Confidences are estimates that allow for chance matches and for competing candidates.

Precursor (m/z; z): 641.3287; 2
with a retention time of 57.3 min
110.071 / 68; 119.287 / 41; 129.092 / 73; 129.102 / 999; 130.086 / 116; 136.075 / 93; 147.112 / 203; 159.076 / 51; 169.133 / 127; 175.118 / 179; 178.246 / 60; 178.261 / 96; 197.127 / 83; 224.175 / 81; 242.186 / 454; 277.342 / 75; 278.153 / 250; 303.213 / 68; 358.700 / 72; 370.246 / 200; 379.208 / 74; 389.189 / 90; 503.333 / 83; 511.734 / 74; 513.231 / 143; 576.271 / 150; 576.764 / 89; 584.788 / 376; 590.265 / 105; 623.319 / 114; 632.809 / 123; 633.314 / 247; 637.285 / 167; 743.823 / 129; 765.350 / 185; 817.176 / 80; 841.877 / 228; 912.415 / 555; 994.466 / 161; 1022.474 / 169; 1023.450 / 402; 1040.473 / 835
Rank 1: LKQFQTEEMK
Conf.: 99%
Precursor neutral mass: 1280.643 Da
Residues the ladder does not order: T6-E8
Assigned peaks: y1-H2O (129.102), y1-NH3 (130.086), y1 (147.112), b2-H2O (224.175), b2 (242.186), y2 (278.153), b3 (370.246), y3-H2O (389.189), y8-H2O(2+) (511.734), y9-NH3(2+) (576.271), y9(2+) (584.788), p-NH3(2+) (632.809), y5 (637.285), y6 (765.350), y7 (912.415), y8-NH3 (1023.450), y8 (1040.473)

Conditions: Experimental condition: organism: Saccharomyces cerevisiae. Proteins were subjected to digestion with trypsin. Ion dissociation was performed by HCD.